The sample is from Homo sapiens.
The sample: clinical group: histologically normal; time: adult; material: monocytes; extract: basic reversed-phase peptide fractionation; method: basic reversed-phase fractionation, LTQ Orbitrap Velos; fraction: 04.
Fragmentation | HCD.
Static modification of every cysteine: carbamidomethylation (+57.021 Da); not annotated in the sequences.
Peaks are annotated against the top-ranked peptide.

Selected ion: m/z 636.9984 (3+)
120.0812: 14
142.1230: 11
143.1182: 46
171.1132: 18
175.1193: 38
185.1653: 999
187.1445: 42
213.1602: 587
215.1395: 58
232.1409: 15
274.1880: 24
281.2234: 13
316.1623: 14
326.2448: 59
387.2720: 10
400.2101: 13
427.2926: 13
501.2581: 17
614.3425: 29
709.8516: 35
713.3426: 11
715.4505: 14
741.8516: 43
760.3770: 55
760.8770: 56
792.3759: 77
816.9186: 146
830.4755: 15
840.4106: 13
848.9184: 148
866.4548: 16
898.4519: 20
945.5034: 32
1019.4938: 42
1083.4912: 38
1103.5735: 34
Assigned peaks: 175.12 (y1 +R), 1083.49 (y10), 713.34 (y12++ +WR), 741.85 (y13++ +G), 792.38 (y14++ +T), 848.92 (y15++ +L), 898.45 (y16++ +V), 213.16 (b2 +IV), 326.24 (b3 +L), 427.29 (b4 +T), 1019.49 (y10-CH4SO), 709.85 (y13-CH4SO++), 760.38 (y14-CH4SO++), 816.92 (y15-CH4SO++), 840.41 (y15-NH3++), 866.45 (y16-CH4SO++), 185.17 (a2), 187.14 (LT-CO internal), 215.14 (LT internal), 400.21 (GWR internal), 501.26 (TGWR internal), 120.08 (imm F), 760.88 (y14-CH4SO++ 13C)
Proposed sequence: IVLTGWRPGSGFTNTM(ox)R
Estimated probability: 90%
Modified residues: oxidation on M16
Molecular formula: C84H133N25O24S
Calculated monoisotopic mass: 1907.9676 Da
Error: +3.0 ppm
Share of listed intensity explained: 90%
Bonds covered: 7 of 16
Neutral mass: 1907.973 Da
Order not fixed by the main ion series: W6-R7, P8-M16
Further peaks fit a co-eluting peptide: GLGTDDNTLIRV [z=2] - 171.11 (b2), 274.19 (y2), 387.27 (y3), 715.45 (y6), 830.48 (y7), 945.50 (y8), 1103.57 (y10)